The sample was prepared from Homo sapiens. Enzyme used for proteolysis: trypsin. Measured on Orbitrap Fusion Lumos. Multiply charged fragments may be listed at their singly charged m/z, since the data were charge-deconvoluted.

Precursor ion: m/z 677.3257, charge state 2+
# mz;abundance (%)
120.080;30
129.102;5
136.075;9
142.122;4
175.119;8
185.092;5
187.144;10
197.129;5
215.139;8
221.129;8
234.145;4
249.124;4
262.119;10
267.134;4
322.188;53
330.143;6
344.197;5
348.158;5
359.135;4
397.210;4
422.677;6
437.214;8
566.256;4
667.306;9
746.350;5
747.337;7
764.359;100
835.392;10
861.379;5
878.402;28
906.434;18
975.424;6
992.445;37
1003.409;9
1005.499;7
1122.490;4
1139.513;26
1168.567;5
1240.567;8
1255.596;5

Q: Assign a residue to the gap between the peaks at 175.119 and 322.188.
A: That is a gap of 147.069, so it matches phenylalanine (F) (residue mass 147.068).

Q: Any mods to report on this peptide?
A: No, nothing to report.

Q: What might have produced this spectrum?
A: LTFNNPTEDFR
ID confidence: secure, 99%

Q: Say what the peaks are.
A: 120.080 Imm-F, 175.119 y1, 187.144 a2, 197.129 b2-H2O, 215.139 b2, 221.129 int TF-CO, 249.124 int TF, 262.119 int FN, 322.188 y2, 344.197 b3-H2O, 437.214 y3, 566.256 y4, 667.306 y5, 746.350 y6-H2O, 747.337 y6-NH3, 764.359 y6, 861.379 y7-NH3, 878.402 y7, 975.424 y8-NH3, 992.445 y8, 1122.490 y9-NH3, 1139.513 y9, 1240.567 y10